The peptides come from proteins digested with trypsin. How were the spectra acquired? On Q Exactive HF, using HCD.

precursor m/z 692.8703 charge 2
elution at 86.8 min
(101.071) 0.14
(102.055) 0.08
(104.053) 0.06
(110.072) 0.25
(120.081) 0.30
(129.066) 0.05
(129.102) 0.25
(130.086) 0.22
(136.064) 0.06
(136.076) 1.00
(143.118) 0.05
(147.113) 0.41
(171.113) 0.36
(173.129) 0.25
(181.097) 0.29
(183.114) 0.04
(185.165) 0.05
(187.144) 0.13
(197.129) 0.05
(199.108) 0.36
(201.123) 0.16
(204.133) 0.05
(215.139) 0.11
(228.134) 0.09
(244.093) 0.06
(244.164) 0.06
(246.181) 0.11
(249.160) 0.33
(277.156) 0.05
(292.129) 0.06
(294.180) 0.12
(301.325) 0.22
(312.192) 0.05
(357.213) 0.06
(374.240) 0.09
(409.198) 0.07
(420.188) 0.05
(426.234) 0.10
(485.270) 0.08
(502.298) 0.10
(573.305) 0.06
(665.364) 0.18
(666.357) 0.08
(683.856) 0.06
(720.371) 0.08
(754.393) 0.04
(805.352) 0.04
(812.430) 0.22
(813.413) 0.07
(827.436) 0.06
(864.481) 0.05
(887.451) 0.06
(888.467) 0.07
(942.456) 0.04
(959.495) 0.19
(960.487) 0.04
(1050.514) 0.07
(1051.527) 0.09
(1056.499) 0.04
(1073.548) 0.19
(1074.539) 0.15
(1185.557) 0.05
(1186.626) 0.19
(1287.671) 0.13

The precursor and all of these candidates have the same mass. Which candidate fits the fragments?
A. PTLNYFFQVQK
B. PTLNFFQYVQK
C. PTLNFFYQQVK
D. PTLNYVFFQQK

PTLNFFYQQVK, option C. b and y ions matched: 10 for A, 13 for B, 15 for C and 8 for D.

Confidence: 90%
Ion assignments: y1+ at 147.113; y2+ at 246.181; y3+ at 374.240; y4+ at 502.298; y5+ at 665.364; y6+ at 812.430; y7+ at 959.495; y8+ at 1073.548; y9+ at 1186.626; y10+ at 1287.671; b2+ at 199.108; b3+ at 312.192; b4+ at 426.234; b5+ at 573.305; b6+ at 720.371; y1-H2O+ at 129.102; y1-NH3+ at 130.086; y3-NH3+ at 357.213; y4-NH3+ at 485.270; b2-H2O+ at 181.097; b3-H2O+ at 294.180; a2+ at 171.113; p-H2O++ at 683.856; TL-CO internal at 187.144; TL-H2O internal at 197.129; TL internal at 215.139; LN internal at 228.134; YQ internal at 292.129; YQQ internal at 420.188; Imm-Q at 101.071; Imm-F at 120.081; Imm-Y at 136.076